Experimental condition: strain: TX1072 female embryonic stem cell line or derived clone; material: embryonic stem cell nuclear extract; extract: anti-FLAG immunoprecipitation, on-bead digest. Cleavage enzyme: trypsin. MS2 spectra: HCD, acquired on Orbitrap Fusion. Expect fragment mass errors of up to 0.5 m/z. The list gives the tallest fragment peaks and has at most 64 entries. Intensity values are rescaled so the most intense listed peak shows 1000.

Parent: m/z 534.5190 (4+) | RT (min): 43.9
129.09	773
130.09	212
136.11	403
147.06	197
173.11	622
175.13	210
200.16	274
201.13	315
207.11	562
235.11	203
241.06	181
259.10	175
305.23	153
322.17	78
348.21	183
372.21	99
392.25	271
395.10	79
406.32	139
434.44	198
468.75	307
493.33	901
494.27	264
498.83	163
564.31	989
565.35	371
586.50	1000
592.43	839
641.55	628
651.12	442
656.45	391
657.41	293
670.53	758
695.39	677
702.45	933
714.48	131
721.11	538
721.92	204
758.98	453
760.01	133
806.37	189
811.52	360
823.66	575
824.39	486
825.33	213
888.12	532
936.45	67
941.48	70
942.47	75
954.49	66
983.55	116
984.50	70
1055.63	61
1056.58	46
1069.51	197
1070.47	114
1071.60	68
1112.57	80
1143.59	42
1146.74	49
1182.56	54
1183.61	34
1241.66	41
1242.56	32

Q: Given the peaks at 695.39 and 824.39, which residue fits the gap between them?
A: For a gap of 129.00, the match is glutamate (E), with residue mass 129.04.

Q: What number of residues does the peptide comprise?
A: Length: 20 residues.

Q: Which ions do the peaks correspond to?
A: 129.09 = y1-H2O; 147.06 = y1; 200.16 = b2; 201.13 = y2-NH3; 305.23 = y3; 348.21 = y7 2+; 392.25 = y4; 395.10 = b11 3+; 434.44 = b8 2+; 493.33 = y5; 494.27 = y5 isotope; 564.31 = y6; 565.35 = y6 isotope; 656.45 = b12 2+; 670.53 = y13 2+; 695.39 = y7; 721.11 = b13 2+; 806.37 = y8-H2O; 824.39 = y8; 825.33 = y8 isotope; 954.49 = b9; 1069.51 = b10; 1070.47 = b10 isotope; 1182.56 = b11; 1183.61 = b11 isotope

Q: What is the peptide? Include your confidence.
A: {"KAPKEELASDLEEMATSSAK": "99%"}

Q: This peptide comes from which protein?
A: Nucleolar protein 56 (Nop56, Q9D6Z1), residues 505 to 524.

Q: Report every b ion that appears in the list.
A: b2, b8, b9, b10, b11, b12 and b13.

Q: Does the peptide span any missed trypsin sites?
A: The missed-cleavage count is 2, with no cut after K1 and K4.

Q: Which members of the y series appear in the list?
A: y1, y3, y4, y5, y6, y7, y8 and y13.